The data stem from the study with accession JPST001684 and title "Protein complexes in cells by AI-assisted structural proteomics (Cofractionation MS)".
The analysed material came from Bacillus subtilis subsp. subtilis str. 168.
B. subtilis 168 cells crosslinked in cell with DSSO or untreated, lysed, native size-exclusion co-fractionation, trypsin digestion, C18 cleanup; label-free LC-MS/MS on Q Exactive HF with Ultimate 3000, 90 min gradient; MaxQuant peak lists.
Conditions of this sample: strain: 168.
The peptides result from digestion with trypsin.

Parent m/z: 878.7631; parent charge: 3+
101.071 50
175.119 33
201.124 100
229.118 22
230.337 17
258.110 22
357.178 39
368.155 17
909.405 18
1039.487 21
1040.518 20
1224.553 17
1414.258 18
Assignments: 175.119 -> y1 +R | 1039.487 -> y9 | 229.118 -> b2 +DL | 357.178 -> b3 +Q | 201.124 -> a2 | 258.110 -> int. QE | 101.071 -> imm. Q
Interpretation: DLQEAGVLFKIEDHMHSVGHSER
Chance of being right: 60%
Close rivals: another sequence or form (40%)